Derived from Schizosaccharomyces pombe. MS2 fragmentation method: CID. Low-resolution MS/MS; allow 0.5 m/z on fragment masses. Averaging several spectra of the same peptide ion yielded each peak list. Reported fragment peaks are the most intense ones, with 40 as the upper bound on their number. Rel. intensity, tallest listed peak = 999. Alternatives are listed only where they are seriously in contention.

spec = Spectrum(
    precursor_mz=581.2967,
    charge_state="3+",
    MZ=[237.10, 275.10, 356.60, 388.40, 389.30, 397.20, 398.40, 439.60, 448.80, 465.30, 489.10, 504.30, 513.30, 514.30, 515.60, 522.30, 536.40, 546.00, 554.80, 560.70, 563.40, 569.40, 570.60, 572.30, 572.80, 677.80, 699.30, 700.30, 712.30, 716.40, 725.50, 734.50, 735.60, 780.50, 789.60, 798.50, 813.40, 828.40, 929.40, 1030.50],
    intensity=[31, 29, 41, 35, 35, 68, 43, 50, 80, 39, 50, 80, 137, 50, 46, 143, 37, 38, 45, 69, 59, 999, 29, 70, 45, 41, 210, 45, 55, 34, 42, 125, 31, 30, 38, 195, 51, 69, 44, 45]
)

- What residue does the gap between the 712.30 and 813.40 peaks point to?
  Gap 101.10: threonine (T), residue mass 101.05.

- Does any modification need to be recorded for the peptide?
  No, there is none to report.

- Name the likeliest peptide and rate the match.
  VHYNPTTTEDPVIQK (0.99)

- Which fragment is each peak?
  y2 +QK 275.10, y6 699.30, y7 +E 828.40, y8 +T 929.40, y8^2 465.30, y9 +T 1030.50, b2 +VH 237.10, b6 712.30, b6^2 356.60, b7 +T 813.40, b9^2 +TE 522.30, b12^2 +DPV 677.80, b13^2 +I 734.50, b14^2 +Q 798.50, b9-H2O^2 513.30, y6 13C 700.30

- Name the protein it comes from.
  Eukaryotic translation initiation factor 3 subunit D (moe1, O94236), residues 237 to 251.

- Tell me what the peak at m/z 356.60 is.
  The peak at m/z 356.60 is assigned to b6^2, which represents the first 6 residues (VHYNPT), charge 2+.